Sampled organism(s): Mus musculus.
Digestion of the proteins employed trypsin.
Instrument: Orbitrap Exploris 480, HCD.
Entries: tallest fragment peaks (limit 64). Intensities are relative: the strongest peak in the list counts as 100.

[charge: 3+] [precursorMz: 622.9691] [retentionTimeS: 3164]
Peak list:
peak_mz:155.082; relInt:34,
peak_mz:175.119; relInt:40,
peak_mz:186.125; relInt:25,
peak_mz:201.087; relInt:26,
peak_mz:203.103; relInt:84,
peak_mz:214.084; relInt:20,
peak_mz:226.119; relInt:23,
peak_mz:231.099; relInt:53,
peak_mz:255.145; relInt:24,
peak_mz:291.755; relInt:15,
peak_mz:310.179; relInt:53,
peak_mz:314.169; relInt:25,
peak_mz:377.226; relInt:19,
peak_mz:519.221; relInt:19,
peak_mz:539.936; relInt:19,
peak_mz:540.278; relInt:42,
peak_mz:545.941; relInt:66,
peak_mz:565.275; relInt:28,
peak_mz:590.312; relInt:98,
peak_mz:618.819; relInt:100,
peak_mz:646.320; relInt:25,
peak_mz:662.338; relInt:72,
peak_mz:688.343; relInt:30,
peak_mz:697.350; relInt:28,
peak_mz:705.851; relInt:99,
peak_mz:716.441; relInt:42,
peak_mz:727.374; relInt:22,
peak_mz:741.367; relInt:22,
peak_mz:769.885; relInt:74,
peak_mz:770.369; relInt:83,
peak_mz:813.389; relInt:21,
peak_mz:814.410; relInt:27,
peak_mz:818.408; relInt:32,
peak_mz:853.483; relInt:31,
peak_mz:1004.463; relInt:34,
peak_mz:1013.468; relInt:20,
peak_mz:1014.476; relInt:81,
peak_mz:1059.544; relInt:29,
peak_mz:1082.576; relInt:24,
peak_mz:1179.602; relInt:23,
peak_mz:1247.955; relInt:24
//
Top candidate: SSGPGASSGPGGDHSELIVR
Posterior probability: 0.99
Modifications: none
Elemental formula: C76H123N25O30
Mass error: -0.7 ppm
From protein: Elongation factor 1-delta (Eef1d, P57776)
Position in protein: 64-83
Fragment annotation:
175.119  y1 +R
716.441  y6
853.483  y7 +H
1082.576  y10 +GGD
1179.602  y11 +P
590.312  y11²⁺
618.819  y12²⁺ +G
662.338  y13²⁺ +S
705.851  y14²⁺ +S
741.367  y15²⁺ +A
769.885  y16²⁺ +G
818.408  y17²⁺ +P
545.941  y17³⁺
697.350  y14-NH3²⁺
214.084  b3-H2O
155.082  GP internal
226.119  PGA internal